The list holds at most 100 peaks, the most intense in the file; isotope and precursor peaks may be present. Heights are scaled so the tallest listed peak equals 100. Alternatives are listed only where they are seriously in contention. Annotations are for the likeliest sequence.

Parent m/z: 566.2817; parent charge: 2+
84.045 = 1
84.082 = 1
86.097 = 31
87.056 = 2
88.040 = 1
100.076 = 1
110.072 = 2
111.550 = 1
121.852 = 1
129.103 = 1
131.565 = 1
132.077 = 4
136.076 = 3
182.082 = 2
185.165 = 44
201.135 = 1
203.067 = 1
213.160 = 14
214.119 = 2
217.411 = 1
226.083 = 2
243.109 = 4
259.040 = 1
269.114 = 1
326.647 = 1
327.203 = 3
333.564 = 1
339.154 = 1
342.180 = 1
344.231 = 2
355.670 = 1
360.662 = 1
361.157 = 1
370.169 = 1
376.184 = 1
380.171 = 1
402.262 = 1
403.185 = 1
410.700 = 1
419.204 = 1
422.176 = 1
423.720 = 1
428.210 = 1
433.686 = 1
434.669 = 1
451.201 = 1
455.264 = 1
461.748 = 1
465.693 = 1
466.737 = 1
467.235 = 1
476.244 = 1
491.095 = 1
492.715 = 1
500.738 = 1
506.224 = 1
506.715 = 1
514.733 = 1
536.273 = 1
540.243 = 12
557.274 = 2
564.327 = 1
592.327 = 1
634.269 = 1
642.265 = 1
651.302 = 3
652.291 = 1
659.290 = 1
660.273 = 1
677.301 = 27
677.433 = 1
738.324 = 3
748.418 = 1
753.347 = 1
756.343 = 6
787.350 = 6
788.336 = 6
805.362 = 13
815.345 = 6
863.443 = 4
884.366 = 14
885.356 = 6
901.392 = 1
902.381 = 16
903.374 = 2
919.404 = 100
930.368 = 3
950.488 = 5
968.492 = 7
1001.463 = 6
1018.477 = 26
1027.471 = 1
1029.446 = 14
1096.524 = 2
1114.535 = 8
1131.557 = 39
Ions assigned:
919.404,y7
185.165,a2
1131.557,precursor
86.097,Imm-L/I
677.301,y5
1018.477,y8
902.381,y7-NH3
213.160,b2
805.362,y6
540.243,y4
788.336,y6-NH3
787.350,y6-H2O
950.488,b8
863.443,b7
243.109,int. NQ
327.203,b3
136.076,Imm-Y
182.082,y1
87.056,Imm-N
110.072,Imm-H
557.274,precursor-H2O++
214.119,int. VN
536.273,int. NQHR
564.327,a5
660.273,y5-NH3
269.114,y2
901.392,y7-H2O
500.738,y8-H2O++
339.154,y5++
403.185,y6++
467.235,b8-NH3++
451.201,y7-H2O++
455.264,b4
466.737,b8-H2O++
423.720,b7-NH3++
380.171,int. NQH
342.180,int. VNQ
748.418,b6
659.290,y5-H2O
592.327,b5
88.040,Imm-D
84.045,Imm-Q-NH3
203.067,int. DS
Best hit: LVNQHRDSY
Confidence: very high
Molecular formula: C48H74N16O16 | Theoretical neutral mass: 1130.5469 Da | Matched intensity: 78% | Bonds covered: 8 of 8 | Neutral mass: 1130.549 Da | Order not fixed by the main ion series: none

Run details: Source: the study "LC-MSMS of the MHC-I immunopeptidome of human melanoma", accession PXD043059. The material is from Homo sapiens. The peptides under study were measured in the absence of a protease digestion step. Instrument used: orbitrap.